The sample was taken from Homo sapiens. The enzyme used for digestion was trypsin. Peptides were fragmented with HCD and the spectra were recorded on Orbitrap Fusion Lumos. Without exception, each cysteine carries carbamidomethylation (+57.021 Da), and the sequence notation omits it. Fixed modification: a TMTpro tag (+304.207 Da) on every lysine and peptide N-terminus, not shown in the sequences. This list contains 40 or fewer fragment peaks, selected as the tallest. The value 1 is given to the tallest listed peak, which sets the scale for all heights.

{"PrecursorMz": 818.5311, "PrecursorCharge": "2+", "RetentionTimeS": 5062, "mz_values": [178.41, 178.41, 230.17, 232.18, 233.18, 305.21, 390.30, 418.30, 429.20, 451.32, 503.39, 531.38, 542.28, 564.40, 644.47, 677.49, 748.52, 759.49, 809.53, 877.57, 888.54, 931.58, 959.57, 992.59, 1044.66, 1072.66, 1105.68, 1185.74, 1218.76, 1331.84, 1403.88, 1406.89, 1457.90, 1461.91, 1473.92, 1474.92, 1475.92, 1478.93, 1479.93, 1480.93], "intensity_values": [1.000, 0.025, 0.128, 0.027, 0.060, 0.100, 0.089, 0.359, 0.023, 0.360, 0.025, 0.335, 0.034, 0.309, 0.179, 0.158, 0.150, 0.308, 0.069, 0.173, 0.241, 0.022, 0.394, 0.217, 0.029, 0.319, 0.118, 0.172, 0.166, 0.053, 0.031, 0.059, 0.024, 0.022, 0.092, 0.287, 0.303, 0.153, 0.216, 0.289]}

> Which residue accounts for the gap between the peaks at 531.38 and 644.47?
The spacing of 113.09 matches leucine or isoleucine (L/I), whose residue mass is 113.08.

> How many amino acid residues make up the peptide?
9 amino acid residues.

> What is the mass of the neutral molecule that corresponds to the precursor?
With 1.00728 as the proton mass, (m/z − 1.00728) × 2 = 1635.048 Da.

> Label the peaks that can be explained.
- 451.32: y1 +K
- 564.40: y2 +L
- 677.49: y3 +I
- 748.52: y4 +A
- 877.57: y5 +E
- 992.59: y6 +D
- 1105.68: y7 +I
- 1218.76: y8 +L
- 418.30: b1 +L
- 531.38: b2 +L
- 644.47: b3 +I
- 759.49: b4 +D
- 888.54: b5 +E
- 959.57: b6 +A
- 1072.66: b7 +I
- 1185.74: b8 +L
- 390.30: a1
- 503.39: a2
- 931.58: a6
- 1044.66: a7
- 809.53: parent-H2O++
- 429.20: internal-IDEA
- 305.21: cleaved tag

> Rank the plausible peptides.
1. LLIDEAILK (0.99)

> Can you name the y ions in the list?
y1, y2, y3, y4, y5, y6, y7 and y8.

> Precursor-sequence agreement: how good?
Taking 818.5307 as the calculated m/z, the error equals +0.5 ppm.

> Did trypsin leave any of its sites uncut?
Missed cleavages: none.